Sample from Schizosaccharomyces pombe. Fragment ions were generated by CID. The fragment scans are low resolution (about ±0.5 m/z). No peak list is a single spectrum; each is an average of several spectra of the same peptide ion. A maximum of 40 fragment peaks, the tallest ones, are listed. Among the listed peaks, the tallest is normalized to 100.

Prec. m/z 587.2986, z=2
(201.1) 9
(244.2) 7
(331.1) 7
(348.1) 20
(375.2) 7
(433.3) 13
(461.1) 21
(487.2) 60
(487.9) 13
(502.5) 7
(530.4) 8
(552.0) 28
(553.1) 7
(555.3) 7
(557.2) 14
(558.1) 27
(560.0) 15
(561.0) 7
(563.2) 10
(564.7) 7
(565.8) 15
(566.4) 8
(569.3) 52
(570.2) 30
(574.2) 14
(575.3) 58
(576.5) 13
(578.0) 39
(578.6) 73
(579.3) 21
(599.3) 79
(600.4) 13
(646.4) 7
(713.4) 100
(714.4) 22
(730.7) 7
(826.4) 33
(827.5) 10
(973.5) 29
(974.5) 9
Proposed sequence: AEFLNPGNSPK
ID confidence: 99%
Modifications: none | Calculated monoisotopic mass: 1172.5826 Da | Explained intensity: 65% | Organism: Schizosaccharomyces pombe
Fragment assignments:
(201.1) 9 b2
(244.2) 7 y2
(331.1) 7 y3
(348.1) 20 b3
(375.2) 7 ?
(433.3) 13 a4
(461.1) 21 b4
(487.2) 60 y9 2+
(487.9) 13 ?
(502.5) 7 ?
(530.4) 8 ?
(552.0) 28 y10 2+
(553.1) 7 ?
(555.3) 7 ?
(557.2) 14 b5-H2O
(558.1) 27 ?
(560.0) 15 ?
(561.0) 7 ?
(563.2) 10 ?
(564.7) 7 ?
(565.8) 15 ?
(566.4) 8 ?
(569.3) 52 ?
(570.2) 30 ?
(574.2) 14 ?
(575.3) 58 b5
(576.5) 13 ?
(578.0) 39 ?
(578.6) 73 precursor-H2O 2+
(579.3) 21 ?
(599.3) 79 y6
(600.4) 13 y6 M+1
(646.4) 7 ?
(713.4) 100 y7
(714.4) 22 y7 M+1
(730.7) 7 ?
(826.4) 33 y8
(827.5) 10 y8 M+1
(973.5) 29 y9
(974.5) 9 y9 M+1